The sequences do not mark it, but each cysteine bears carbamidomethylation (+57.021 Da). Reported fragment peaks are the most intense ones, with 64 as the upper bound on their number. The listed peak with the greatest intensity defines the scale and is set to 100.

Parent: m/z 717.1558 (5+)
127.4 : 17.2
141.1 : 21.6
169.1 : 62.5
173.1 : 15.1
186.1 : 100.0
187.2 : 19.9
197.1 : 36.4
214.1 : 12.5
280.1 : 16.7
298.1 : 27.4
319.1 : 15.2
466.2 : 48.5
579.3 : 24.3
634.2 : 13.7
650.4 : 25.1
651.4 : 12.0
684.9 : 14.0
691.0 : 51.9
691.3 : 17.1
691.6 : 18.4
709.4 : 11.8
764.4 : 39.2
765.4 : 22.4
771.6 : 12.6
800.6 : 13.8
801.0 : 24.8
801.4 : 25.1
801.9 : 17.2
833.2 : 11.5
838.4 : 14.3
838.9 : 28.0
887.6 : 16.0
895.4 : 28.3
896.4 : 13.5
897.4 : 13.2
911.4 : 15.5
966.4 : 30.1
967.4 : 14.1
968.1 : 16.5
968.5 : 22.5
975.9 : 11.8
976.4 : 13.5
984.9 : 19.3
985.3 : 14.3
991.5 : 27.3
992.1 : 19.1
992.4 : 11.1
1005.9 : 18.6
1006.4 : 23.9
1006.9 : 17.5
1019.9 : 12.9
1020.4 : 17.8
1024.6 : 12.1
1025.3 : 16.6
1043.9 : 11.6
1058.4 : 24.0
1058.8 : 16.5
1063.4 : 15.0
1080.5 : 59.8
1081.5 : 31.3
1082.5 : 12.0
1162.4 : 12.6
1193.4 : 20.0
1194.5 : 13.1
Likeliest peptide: NVPVTVAGIAFLSGGQSIEQSSAHLNAMNALFGSR with a calcium ion in place of two protons (+37.947 Da) (unlocalised)
Probability: 0.90
From protein: Probable fructose-bisphosphate aldolase class 1 (Tery_1687, Q114W6)
Location: 251-285
Organism: Trichodesmium erythraeum
Precursor neutral mass: 3580.743 Da
Interpreted peaks:
127.4 : 17.2 [?]
141.1 : 21.6 [?]
169.1 : 62.5 [?]
173.1 : 15.1 [?]
186.1 : 100.0 [a2]
187.2 : 19.9 [?]
197.1 : 36.4 [b2-17]
214.1 : 12.5 [b2]
280.1 : 16.7 [?]
298.1 : 27.4 [?]
319.1 : 15.2 [y3]
466.2 : 48.5 [y4]
579.3 : 24.3 [y5]
634.2 : 13.7 [?]
650.4 : 25.1 [y6]
651.4 : 12.0 [y6 isotope]
684.9 : 14.0 [?]
691.0 : 51.9 [y19^3]
691.3 : 17.1 [?]
691.6 : 18.4 [?]
709.4 : 11.8 [?]
764.4 : 39.2 [y7]
765.4 : 22.4 [y7 isotope]
771.6 : 12.6 [?]
800.6 : 13.8 [?]
801.0 : 24.8 [y23^3]
801.4 : 25.1 [?]
801.9 : 17.2 [?]
833.2 : 11.5 [?]
838.4 : 14.3 [?]
838.9 : 28.0 [?]
887.6 : 16.0 [?]
895.4 : 28.3 [y8]
896.4 : 13.5 [y8 isotope]
897.4 : 13.2 [?]
911.4 : 15.5 [?]
966.4 : 30.1 [y9]
967.4 : 14.1 [y9 isotope]
968.1 : 16.5 [y28^3]
968.5 : 22.5 [?]
975.9 : 11.8 [?]
976.4 : 13.5 [?]
984.9 : 19.3 [?]
985.3 : 14.3 [?]
991.5 : 27.3 [?]
992.1 : 19.1 [?]
992.4 : 11.1 [?]
1005.9 : 18.6 [?]
1006.4 : 23.9 [?]
1006.9 : 17.5 [?]
1019.9 : 12.9 [?]
1020.4 : 17.8 [?]
1024.6 : 12.1 [?]
1025.3 : 16.6 [?]
1043.9 : 11.6 [?]
1058.4 : 24.0 [?]
1058.8 : 16.5 [?]
1063.4 : 15.0 [?]
1080.5 : 59.8 [y10]
1081.5 : 31.3 [y10 isotope]
1082.5 : 12.0 [?]
1162.4 : 12.6 [?]
1193.4 : 20.0 [y11]
1194.5 : 13.1 [y11 isotope]

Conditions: Taxonomy: Trichodesmium erythraeum IMS101. Enzymatic digestion was performed using trypsin. Which instrument? Orbitrap Fusion. Fragment tolerance: 0.5 m/z.